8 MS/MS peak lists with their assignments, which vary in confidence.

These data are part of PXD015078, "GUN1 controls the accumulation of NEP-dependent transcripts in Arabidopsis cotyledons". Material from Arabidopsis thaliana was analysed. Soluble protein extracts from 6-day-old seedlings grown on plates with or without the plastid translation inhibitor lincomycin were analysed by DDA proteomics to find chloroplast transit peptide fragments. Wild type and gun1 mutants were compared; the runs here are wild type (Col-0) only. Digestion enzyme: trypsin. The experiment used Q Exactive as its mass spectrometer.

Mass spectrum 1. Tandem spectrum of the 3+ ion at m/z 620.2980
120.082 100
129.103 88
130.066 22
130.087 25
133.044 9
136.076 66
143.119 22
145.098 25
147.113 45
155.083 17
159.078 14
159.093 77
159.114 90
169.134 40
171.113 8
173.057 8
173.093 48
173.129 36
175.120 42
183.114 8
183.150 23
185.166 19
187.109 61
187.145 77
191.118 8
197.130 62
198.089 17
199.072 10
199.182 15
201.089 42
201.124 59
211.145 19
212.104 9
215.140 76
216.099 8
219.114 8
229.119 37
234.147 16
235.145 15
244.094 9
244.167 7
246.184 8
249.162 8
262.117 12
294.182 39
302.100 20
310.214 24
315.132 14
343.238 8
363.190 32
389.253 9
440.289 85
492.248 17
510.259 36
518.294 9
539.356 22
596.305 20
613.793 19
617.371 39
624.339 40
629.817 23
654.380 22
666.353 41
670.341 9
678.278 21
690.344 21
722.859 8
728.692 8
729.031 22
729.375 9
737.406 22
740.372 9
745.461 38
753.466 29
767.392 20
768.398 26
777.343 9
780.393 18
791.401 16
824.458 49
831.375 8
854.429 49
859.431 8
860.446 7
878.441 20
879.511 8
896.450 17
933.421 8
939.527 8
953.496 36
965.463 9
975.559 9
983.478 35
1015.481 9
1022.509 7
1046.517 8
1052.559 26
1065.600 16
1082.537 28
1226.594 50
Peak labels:
147.113	y1
363.190	y3
510.259	y4
666.353	y6
767.392	y7
854.429	y8
983.478	y9
1082.537	y10
201.089	b2
678.278	b7
777.343	b8
129.103	y1-H2O
130.087	y1-NH3
492.248	y4-H2O
965.463	y9-H2O
173.093	a2
244.094	internal GAD
315.132	internal AGAD
120.082	Imm-F
136.076	Imm-Y
Sequence: AEAGADYVVESTGVFTDK, probability 99%
Precursor mass error: +4.8 ppm

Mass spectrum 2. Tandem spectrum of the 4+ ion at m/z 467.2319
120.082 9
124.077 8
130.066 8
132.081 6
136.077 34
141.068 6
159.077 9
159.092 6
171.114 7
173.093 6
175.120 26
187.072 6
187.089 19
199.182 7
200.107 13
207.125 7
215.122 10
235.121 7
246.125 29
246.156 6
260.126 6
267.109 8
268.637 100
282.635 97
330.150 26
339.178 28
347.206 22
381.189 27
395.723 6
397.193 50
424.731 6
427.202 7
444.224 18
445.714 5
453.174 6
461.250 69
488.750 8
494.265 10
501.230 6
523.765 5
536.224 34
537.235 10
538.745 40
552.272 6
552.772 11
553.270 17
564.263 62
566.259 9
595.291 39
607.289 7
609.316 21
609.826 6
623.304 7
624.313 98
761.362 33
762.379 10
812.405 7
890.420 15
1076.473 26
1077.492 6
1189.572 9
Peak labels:
175.120	y1
246.156	y2
347.206	y3
461.250	y4
624.313	y5
761.362	y6
381.189	y6++
890.420	y7
445.714	y7++
1076.473	y9
538.745	y9++
1189.572	y10
595.291	y10++
397.193	y10+++
330.150	b3
427.202	b4
564.263	b5
282.635	b5++
339.178	b6++
395.723	b7++
488.750	b9++
553.270	b10++
444.224	y4-NH3
607.289	y5-NH3
501.230	y8-H2O++
159.077	internal GE-CO
171.114	internal LG
173.093	internal TA
187.072	internal GE
207.125	internal PH-CO
235.121	internal PH
267.109	internal EH
453.174	internal GEEH
136.077	Imm-Y
Sequence: M[Oxidation]LS[Dehydrated]PHILGEEHYNTAR, probability 80%

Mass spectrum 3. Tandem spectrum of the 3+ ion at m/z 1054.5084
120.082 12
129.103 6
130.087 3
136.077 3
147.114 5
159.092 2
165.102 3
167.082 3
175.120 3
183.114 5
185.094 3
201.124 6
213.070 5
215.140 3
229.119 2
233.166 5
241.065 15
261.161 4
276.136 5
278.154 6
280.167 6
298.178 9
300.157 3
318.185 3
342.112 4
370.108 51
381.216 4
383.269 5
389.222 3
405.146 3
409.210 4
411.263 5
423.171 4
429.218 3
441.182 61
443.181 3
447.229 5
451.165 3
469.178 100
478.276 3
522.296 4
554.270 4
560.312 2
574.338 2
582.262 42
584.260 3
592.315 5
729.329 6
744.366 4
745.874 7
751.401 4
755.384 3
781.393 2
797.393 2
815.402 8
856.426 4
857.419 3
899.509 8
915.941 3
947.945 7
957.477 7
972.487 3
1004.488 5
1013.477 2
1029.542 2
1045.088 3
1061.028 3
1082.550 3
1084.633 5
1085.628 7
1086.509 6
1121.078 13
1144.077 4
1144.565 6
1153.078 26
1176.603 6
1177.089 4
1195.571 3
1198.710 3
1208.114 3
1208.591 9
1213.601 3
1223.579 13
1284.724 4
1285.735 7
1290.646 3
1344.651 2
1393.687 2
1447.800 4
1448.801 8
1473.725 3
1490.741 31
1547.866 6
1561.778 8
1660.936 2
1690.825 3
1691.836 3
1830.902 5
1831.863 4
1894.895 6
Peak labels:
147.114	y1
278.154	y2
478.276	y4
592.315	y5
755.384	y6
856.426	y7
957.477	y8
1086.509	y9
1223.579	y10
1393.687	y12
1490.741	y13
745.874	y13++
1561.778	y14
781.393	y14++
1690.825	y15
1894.895	y17
947.945	y17++
1004.488	y18++
1061.028	y19++
1153.078	y21++
1290.646	y23++
241.065	b2
370.108	b3
469.178	b4
582.262	b5
729.329	b6
129.103	y1-H2O
130.087	y1-NH3
1473.725	y13-NH3
915.941	y17-CH4SO++
972.487	y18-CH4SO++
1121.078	y21-CH4SO++
1144.077	y21-H2O++
1144.565	y21-NH3++
1208.591	y22-NH3++
451.165	b4-H2O
1195.571	b22-NH3++
213.070	a2
342.112	a3
441.182	a4
554.270	a5
167.082	internal PS-H2O
183.114	internal SL-H2O
185.094	internal PS
201.124	internal SL
229.119	internal EV
233.166	internal LF-CO
261.161	internal LF
276.136	internal FQ
280.167	internal PSL-H2O
298.178	internal PSL
389.222	internal LFQ
405.146	internal GM[Oxidation]EA
411.263	internal PSLI
120.082	Imm-F
136.077	Imm-Y
1691.836	y15 isotope
Sequence: C[Pyro-carbamidomethyl]PEVLFQPSLIGM[Oxidation]EAPGIHETTYNSIMK, probability 75%

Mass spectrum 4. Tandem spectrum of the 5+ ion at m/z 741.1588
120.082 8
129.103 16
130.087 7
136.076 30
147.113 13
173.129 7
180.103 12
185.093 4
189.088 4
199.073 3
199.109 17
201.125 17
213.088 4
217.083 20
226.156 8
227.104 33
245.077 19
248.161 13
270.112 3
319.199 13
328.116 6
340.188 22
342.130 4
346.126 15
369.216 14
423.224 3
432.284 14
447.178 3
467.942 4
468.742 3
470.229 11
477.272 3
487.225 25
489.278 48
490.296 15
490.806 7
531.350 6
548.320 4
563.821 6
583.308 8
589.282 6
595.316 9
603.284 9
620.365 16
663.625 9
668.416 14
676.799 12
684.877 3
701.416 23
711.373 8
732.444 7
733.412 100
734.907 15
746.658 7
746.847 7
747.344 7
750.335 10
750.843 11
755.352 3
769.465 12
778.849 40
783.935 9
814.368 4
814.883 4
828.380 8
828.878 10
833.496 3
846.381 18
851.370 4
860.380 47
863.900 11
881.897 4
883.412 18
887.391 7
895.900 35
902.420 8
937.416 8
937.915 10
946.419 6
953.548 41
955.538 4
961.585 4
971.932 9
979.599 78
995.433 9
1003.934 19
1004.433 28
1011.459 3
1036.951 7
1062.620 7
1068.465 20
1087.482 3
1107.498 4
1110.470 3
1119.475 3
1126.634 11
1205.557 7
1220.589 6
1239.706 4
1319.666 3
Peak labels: -
Sequence: no confident match

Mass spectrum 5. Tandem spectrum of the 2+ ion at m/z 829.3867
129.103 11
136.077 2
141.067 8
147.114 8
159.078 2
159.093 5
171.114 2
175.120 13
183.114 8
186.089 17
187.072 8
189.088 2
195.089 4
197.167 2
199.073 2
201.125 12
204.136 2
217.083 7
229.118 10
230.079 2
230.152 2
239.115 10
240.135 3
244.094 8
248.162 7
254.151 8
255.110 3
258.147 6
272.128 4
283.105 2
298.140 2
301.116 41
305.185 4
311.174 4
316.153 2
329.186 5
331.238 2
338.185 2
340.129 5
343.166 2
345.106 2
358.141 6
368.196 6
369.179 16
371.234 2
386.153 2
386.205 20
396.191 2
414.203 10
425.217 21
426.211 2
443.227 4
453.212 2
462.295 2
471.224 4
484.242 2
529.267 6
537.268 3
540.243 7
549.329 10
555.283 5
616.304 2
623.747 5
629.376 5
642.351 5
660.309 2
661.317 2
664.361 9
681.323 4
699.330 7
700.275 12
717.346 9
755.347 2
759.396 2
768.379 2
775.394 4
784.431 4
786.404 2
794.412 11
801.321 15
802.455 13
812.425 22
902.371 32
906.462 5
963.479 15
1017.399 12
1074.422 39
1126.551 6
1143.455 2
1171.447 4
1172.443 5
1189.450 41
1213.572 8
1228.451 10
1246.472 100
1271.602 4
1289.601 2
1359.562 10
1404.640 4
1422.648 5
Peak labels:
147.114	y1
248.162	y2
462.295	y4
549.329	y5
664.361	y6
906.462	y8
963.479	y9
1126.551	y10
1213.572	y11
229.118	b2
316.153	b3
129.103	y1-H2O
230.152	y2-H2O
775.394	y7-NH3
298.140	b3-H2O
201.125	a2
136.077	Imm-Y
Sequence: LDSESYGNQN[Deamidated]STITK, probability 90%
Precursor mass error: +6.6 ppm

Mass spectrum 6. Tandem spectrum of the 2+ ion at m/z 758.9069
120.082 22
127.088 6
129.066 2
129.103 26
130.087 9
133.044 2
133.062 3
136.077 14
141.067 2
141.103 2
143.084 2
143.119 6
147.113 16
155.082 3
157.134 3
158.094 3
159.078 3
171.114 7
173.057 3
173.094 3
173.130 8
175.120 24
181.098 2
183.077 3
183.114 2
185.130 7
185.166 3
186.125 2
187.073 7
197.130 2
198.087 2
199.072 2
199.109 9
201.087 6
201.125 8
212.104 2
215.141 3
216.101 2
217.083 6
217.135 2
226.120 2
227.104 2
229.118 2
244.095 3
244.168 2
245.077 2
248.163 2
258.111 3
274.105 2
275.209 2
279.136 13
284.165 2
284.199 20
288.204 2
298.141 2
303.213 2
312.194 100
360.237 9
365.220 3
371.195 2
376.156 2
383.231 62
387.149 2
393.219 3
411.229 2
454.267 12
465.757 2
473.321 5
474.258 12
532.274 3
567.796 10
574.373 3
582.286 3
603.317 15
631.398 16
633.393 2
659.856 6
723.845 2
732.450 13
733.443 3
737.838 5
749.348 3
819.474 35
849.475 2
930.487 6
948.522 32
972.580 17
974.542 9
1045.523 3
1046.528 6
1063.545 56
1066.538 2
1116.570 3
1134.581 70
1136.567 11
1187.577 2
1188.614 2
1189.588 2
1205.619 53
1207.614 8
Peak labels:
175.120	y1
303.213	y2
360.237	y3
473.321	y4
574.373	y5
631.398	y6
732.450	y7
819.474	y8
948.522	y9
1063.545	y10
532.274	y10++
1134.581	y11
567.796	y11++
1205.619	y12
603.317	y12++
659.856	y13++
199.109	b2
312.194	b3
383.231	b4
454.267	b5
158.094	y1-NH3
465.757	y9-H2O++
1045.523	y10-H2O
1046.528	y10-NH3
1116.570	y11-H2O
181.098	b2-H2O
365.220	b4-H2O
171.114	a2
284.199	a3
141.067	internal TG-H2O
143.084	internal AA
157.134	internal LA-CO
159.078	internal TG
185.130	internal LA
186.125	internal GK
187.073	internal AD
197.130	internal TI-H2O
199.072	internal ES-H2O
215.141	internal TI
217.083	internal ES
245.077	internal DE
258.111	internal AAD
371.195	internal LAAD
Sequence: [Formyl]-GILAADESTGTIGKR, probability 90%
Precursor mass error: +6.6 ppm

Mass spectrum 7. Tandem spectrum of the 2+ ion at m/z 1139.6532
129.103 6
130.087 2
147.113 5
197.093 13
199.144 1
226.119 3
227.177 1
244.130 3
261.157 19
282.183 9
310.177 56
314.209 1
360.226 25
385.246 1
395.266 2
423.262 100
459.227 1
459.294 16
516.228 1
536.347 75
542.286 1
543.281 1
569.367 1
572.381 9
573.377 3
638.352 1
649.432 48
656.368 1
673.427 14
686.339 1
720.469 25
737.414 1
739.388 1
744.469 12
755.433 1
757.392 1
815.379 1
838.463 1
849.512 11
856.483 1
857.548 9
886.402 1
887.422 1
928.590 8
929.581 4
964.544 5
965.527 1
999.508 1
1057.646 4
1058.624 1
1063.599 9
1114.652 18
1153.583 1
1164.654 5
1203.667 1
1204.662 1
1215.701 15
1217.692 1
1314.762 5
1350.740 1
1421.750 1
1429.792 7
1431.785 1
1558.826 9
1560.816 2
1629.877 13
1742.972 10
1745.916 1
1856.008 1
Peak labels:
147.113	y1
261.157	y2
360.226	y3
459.294	y4
572.381	y5
673.427	y6
744.469	y7
857.548	y8
928.590	y9
1114.652	y11
1215.701	y12
1314.762	y13
1429.792	y14
1558.826	y15
1629.877	y16
1742.972	y17
197.093	b2
310.177	b3
423.262	b4
536.347	b5
649.432	b6
720.469	b7
849.512	b8
964.544	b9
1063.599	b10
1164.654	b11
1421.750	b14
129.103	y1-H2O
130.087	y1-NH3
244.130	y2-NH3
1203.667	b12-H2O
282.183	a3
395.266	a4
199.144	internal VV
227.177	internal LL
314.209	internal TLV
385.246	internal ATLV
1204.662	b12-H2O isotope
Sequence: [Formyl]-APLLIIAEDVTGEALATLVVNK, probability 90%
Precursor mass error: +3.8 ppm

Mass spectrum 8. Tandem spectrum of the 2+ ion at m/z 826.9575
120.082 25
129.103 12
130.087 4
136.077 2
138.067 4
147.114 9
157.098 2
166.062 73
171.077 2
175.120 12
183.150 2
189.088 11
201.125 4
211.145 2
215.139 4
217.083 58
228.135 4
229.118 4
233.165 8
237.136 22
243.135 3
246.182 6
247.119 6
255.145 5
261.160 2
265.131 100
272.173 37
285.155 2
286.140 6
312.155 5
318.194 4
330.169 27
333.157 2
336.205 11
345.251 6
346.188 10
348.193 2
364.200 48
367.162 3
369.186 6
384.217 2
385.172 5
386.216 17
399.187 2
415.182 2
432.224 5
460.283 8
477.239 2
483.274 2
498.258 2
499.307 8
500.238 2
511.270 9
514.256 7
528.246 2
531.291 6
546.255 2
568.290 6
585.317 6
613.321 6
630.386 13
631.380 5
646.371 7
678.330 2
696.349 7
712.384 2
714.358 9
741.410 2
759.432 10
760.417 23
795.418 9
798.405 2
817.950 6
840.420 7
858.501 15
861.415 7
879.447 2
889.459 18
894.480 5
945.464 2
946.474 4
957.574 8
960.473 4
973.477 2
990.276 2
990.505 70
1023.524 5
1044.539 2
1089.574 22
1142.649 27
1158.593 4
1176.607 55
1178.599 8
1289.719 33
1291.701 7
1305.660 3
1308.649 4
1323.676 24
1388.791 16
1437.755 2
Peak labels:
147.114	y1
246.182	y2
345.251	y3
460.283	y4
630.386	y6
759.432	y7
858.501	y8
957.574	y9
1142.649	y11
1289.719	y12
1388.791	y13
166.062	b1
265.131	b2
364.200	b3
511.270	b4
568.290	b5
696.349	b6
795.418	b7
894.480	b8
1023.524	b9
1308.649	b12
129.103	y1-H2O
130.087	y1-NH3
741.410	y7-H2O
247.119	b2-H2O
346.188	b3-H2O
1176.607	b11-NH3
138.067	a1
237.136	a2
336.205	a3
483.274	a4
817.950	p-H2O++
201.125	internal VE-CO
228.135	internal QV
229.118	internal VE
285.155	internal GQV
286.140	internal VEG
333.157	internal FGQ
415.182	internal EGLD
432.224	internal VFGQ
120.082	Imm-F
Sequence: [Formyl]-HVVFGQVVEGLDVVK, probability 85%
Precursor mass error: +4.3 ppm